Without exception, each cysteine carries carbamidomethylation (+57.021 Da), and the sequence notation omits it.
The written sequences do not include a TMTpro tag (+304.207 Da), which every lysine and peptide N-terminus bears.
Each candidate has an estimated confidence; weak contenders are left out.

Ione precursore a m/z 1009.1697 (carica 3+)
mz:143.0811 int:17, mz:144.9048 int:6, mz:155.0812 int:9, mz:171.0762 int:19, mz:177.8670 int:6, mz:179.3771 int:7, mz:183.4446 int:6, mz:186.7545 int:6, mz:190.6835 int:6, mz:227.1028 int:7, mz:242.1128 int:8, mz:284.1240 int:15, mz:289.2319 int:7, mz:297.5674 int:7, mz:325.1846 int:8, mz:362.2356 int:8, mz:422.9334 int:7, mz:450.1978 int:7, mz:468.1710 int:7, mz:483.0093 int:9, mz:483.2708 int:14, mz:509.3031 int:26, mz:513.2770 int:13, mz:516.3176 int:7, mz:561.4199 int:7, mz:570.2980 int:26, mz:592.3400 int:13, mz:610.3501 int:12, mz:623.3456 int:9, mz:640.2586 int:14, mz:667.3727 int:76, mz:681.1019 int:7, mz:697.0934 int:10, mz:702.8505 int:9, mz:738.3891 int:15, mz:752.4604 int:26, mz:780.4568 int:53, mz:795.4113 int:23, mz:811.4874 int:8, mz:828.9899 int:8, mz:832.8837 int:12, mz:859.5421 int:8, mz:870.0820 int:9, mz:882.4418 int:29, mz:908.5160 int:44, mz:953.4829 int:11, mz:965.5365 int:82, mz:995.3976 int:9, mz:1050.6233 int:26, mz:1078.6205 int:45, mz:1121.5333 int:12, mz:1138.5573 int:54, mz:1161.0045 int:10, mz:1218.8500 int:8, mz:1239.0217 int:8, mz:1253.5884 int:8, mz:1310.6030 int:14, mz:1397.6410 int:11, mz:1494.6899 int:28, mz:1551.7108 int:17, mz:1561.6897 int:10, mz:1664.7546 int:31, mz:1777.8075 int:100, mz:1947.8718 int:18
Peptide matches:
#1 GFTGLQGLP[Oxidation]GP[Oxidation]P[Oxidation]GPSGDQGASGPAGPSGPR - moderate
Marked peaks:
mz:143.0811 int:17 (internal P[Oxidation]G-CO), mz:144.9048 int:6 (n/a), mz:155.0812 int:9 (internal GP), mz:171.0762 int:19 (internal P[Oxidation]G), mz:177.8670 int:6 (n/a), mz:179.3771 int:7 (n/a), mz:183.4446 int:6 (n/a), mz:186.7545 int:6 (n/a), mz:190.6835 int:6 (n/a), mz:227.1028 int:7 (internal P[Oxidation]P[Oxidation]), mz:242.1128 int:8 (internal GPS), mz:284.1240 int:15 (internal P[Oxidation]GP[Oxidation]), mz:289.2319 int:7 (n/a), mz:297.5674 int:7 (n/a), mz:325.1846 int:8 (n/a), mz:362.2356 int:8 (b1), mz:422.9334 int:7 (n/a), mz:450.1978 int:7 (n/a), mz:468.1710 int:7 (n/a), mz:483.0093 int:9 (n/a), mz:483.2708 int:14 (n/a), mz:509.3031 int:26 (b2), mz:513.2770 int:13 (y5), mz:516.3176 int:7 (n/a), mz:561.4199 int:7 (n/a), mz:570.2980 int:26 (y6), mz:592.3400 int:13 (b3-H2O), mz:610.3501 int:12 (b3), mz:623.3456 int:9 (n/a), mz:640.2586 int:14 (n/a), mz:667.3727 int:76 (b4), mz:681.1019 int:7 (n/a), mz:697.0934 int:10 (n/a), mz:702.8505 int:9 (n/a), mz:738.3891 int:15 (y8), mz:752.4604 int:26 (a5), mz:780.4568 int:53 (b5), mz:795.4113 int:23 (y9), mz:811.4874 int:8 (n/a), mz:828.9899 int:8 (n/a), mz:832.8837 int:12 (y19++), mz:859.5421 int:8 (n/a), mz:870.0820 int:9 (n/a), mz:882.4418 int:29 (y10), mz:908.5160 int:44 (b6), mz:953.4829 int:11 (y11), mz:965.5365 int:82 (b7), mz:995.3976 int:9 (n/a), mz:1050.6233 int:26 (a8), mz:1078.6205 int:45 (b8), mz:1121.5333 int:12 (y13-NH3), mz:1138.5573 int:54 (y13), mz:1161.0045 int:10 (n/a), mz:1218.8500 int:8 (n/a), mz:1239.0217 int:8 (n/a), mz:1253.5884 int:8 (y14), mz:1310.6030 int:14 (y15), mz:1397.6410 int:11 (y16), mz:1494.6899 int:28 (y17), mz:1551.7108 int:17 (y18), mz:1561.6897 int:10 (n/a), mz:1664.7546 int:31 (y19), mz:1777.8075 int:100 (y20), mz:1947.8718 int:18 (y22)

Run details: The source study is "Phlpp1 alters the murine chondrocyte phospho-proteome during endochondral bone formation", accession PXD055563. The sample material stems from Mus musculus. Sample conditions: material: chondrocytes; extract: total protein (unenriched); fraction: 06. Digested with trypsin. Instrument used: Orbitrap Fusion Lumos.